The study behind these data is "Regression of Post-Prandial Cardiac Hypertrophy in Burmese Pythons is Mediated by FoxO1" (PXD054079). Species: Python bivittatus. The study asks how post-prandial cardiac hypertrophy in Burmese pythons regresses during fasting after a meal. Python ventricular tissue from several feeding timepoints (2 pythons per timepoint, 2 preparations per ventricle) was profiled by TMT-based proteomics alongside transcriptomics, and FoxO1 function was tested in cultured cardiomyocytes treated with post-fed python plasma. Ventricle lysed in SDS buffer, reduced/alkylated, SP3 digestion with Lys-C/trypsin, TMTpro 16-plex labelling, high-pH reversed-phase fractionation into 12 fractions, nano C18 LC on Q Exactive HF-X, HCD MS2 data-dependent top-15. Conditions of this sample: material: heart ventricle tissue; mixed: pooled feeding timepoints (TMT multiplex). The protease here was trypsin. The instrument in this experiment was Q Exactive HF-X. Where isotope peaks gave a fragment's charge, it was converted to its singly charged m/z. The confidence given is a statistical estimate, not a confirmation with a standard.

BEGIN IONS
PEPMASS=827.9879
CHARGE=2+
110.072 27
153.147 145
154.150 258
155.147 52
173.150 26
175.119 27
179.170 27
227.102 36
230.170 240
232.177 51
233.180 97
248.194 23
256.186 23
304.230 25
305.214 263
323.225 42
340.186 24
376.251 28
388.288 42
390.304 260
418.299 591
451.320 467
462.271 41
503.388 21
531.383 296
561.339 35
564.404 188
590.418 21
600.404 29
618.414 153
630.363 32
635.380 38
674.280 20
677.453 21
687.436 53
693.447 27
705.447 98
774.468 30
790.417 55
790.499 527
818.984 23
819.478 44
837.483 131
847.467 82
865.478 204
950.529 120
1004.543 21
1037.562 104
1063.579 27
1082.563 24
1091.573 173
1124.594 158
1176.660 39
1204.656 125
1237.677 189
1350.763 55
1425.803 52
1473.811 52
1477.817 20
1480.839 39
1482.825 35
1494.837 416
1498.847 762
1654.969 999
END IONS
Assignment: (+304.21)-ILSSC(+57.02)PEIK(+304.21) (confidence 0.99)
Mods: a TMTpro tag on the N-terminus, carbamidomethylation on C5 and a TMTpro tag on K9 | Formula: C61[13C]14H129N13[15N]4O21S | Error: -0.5 ppm | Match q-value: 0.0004 | Source protein: Pyridoxal phosphate homeostasis protein (PLPBP, A0A9F2PN33) | Protein positions: 51-59 | Order taken from the database: none
Fragment ions: {"1654.969": "p", "418.299": "b1", "790.499": "y4", "451.320": "y1", "531.383": "b2", "305.214": "cleaved tag", "390.304": "a1", "865.478": "b5", "1237.677": "y8", "564.404": "y2", "1091.573": "b7", "1124.594": "y7", "618.414": "b3", "837.483": "a5", "1204.656": "b8", "950.529": "y5", "1037.562": "y6", "705.447": "b4", "847.467": "b5-H2O", "687.436": "b4-H2O", "819.478": "p-NH3²⁺", "1176.660": "a8", "227.102": "internal-PE", "600.404": "b3-H2O", "1063.579": "a7", "693.447": "y3", "340.186": "internal-PEI", "818.984": "p-H2O²⁺", "503.388": "a2", "590.418": "a3", "677.453": "a4"}